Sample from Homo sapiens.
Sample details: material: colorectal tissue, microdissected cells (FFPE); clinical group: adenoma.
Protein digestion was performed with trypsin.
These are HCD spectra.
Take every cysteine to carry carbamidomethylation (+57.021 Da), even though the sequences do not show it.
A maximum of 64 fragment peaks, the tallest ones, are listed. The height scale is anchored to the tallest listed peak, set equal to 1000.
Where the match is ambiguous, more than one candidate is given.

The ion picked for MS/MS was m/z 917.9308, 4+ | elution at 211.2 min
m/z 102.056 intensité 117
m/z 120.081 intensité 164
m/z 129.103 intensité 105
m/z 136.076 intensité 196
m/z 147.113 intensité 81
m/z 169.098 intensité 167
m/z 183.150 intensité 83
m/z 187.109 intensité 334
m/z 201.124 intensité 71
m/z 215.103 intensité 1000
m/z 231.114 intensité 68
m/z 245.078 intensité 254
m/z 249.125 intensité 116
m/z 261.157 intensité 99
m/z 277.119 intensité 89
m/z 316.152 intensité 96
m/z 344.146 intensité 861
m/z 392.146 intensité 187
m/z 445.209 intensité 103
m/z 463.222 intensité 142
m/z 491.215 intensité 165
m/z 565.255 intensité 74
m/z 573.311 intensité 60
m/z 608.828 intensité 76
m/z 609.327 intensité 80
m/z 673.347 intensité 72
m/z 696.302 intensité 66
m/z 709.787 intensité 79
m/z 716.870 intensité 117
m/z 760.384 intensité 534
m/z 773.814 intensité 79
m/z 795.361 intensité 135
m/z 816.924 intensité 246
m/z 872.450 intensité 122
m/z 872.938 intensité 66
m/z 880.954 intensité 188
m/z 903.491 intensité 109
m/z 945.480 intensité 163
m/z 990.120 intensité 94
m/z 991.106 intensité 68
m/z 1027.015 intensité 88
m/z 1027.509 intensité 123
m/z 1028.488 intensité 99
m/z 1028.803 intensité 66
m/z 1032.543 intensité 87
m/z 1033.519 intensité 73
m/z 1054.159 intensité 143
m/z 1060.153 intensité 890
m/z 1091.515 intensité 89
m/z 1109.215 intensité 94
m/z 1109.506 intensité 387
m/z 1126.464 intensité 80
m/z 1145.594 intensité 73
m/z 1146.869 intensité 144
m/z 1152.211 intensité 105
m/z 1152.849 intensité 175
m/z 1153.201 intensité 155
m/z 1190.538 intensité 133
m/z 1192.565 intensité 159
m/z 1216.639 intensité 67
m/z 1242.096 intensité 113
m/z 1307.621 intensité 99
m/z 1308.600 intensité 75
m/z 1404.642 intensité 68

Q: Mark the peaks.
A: y1 (147.113), y2 (261.157), y8 (903.491), y9 (1032.543), y10 (1145.594), y10^2 (573.311), y11 (1216.639), y11^2 (608.828), y12^2 (673.347), y13^2 (716.870), y14^2 (760.384), y15^2 (816.924), y16^2 (880.954), y17^2 (945.480), y18^2 (1027.015), y19^2 (1091.515), y21^2 (1192.565), y21^3 (795.361), y22^2 (1242.096), y23^2 (1307.621), y25^2 (1404.642), y26^3 (990.120), y28^3 (1060.153), y30^3 (1152.211), y31^3 (1190.538), b2 (215.103), b3 (344.146), b4 (491.215), y1-H2O (129.103), y16-NH3^2 (872.450), a2 (187.109), a3 (316.152), a4 (463.222), int LS (201.124), int DE (245.078), int EF-CO (249.125), int EF (277.119), int DEF (392.146), int PLCGH (565.255), int PLCGHM (696.302), imm(E) (102.056), imm(F) (120.081), imm(Y) (136.076), y11^2 iso1 (609.327), y18^2 iso1 (1027.509)

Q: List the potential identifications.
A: VDEFPLCGHMVSDEYEQLSSEALEAARICANK - 0.90